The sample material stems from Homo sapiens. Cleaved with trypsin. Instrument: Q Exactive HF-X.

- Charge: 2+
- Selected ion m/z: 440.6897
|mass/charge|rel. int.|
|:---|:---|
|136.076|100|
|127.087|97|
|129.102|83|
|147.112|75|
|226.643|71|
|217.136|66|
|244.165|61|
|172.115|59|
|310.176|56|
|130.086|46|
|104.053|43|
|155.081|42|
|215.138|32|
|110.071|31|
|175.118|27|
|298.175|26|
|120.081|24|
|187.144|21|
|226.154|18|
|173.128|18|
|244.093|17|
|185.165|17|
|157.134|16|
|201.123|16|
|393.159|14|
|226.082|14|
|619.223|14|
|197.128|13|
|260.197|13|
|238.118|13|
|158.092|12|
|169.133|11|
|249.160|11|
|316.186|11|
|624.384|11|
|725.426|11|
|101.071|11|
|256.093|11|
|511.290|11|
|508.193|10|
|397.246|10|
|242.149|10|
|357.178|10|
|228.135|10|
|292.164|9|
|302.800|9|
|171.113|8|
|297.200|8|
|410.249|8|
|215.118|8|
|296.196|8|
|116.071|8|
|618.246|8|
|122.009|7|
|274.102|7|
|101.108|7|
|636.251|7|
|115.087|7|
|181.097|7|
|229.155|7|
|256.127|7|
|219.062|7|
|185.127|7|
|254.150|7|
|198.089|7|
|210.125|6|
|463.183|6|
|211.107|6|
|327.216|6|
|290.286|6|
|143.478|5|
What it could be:
1. MLQDC(+45.99)PK, probability 98%
PTMs: methylthio (MMTS) blocking on C5
Theoretical neutral mass: 879.3653 Da
Mass error: -0.5 ppm
Explained intensity: 32%
Cleavages seen: 5 of 6
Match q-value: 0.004
Protein: MAP kinase-activated protein kinase 2 (MAPKAPK2, P49137)
Location: 94-100
Protein's organism: Homo sapiens
Measured neutral mass: 879.365 Da
What each peak is: y1-H2O (129.102) | y1 (147.112) | a2 (217.136) | y2 (244.165) | y1-NH3 (130.086) | immonium M (104.053) | y2-H2O (226.154) | y3 (393.159) | y5-NH3 (619.223) | immonium Q (101.071) | y4 (508.193) | internal LQD (357.178) | y5-H2O (618.246) | immonium K (101.108) | y5 (636.251)